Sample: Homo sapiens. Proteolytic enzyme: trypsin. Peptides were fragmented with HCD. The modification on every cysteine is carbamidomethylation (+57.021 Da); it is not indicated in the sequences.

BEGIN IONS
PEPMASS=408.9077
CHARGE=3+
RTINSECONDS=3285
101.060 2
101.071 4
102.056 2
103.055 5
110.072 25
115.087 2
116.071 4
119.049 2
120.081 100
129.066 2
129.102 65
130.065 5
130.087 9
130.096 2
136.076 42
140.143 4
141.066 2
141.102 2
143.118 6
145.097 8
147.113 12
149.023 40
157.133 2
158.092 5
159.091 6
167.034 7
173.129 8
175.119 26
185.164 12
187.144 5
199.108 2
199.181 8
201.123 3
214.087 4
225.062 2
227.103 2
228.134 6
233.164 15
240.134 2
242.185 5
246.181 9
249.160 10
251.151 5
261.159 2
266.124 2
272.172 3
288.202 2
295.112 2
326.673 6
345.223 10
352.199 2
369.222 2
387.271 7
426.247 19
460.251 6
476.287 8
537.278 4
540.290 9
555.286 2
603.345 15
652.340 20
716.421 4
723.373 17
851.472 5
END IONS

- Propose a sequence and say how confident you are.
  FLIKAPEGPPR
Confidence: secure

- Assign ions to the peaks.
  175.119 (y1); 272.172 (y2); 369.222 (y3); 426.247 (y4); 555.286 (y5); 652.340 (y6); 326.673 (y6^2); 723.373 (y7); 851.472 (y8); 261.159 (b2); 158.092 (y1-NH3); 352.199 (y3-NH3); 537.278 (y5-H2O); 233.164 (a2); 102.056 (Imm-E); 120.081 (Imm-F)